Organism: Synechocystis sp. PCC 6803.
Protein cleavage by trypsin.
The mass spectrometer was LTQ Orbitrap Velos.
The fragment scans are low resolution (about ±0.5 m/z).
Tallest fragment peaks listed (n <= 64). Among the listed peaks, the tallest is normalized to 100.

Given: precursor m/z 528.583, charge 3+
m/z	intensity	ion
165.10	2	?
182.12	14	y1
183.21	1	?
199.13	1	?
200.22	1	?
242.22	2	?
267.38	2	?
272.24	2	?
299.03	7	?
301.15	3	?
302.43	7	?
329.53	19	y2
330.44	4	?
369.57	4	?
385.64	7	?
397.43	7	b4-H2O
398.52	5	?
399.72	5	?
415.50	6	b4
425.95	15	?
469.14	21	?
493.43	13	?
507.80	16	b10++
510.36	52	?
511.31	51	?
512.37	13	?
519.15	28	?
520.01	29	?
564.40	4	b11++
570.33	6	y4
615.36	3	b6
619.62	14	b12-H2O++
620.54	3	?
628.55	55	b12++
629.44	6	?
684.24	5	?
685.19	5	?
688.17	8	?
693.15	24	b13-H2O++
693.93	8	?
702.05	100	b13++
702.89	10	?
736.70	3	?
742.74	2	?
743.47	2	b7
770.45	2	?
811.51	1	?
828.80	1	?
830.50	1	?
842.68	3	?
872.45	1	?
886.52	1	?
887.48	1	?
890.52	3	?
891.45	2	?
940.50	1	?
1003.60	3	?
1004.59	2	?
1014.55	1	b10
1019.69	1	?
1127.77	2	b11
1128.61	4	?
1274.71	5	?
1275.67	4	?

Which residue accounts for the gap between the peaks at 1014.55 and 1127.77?
Between the peaks lies a gap of 113.22, matching leucine or isoleucine (L/I), for which the residue mass is 113.08.

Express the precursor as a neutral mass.
1582.727 Da, obtained as 3 × (m/z − 1.00728).

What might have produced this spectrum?
  GNDQEAKDGVLQFY (firm, 99%)

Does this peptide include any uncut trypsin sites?
The enzyme failed to cut after K7, giving a count of 1.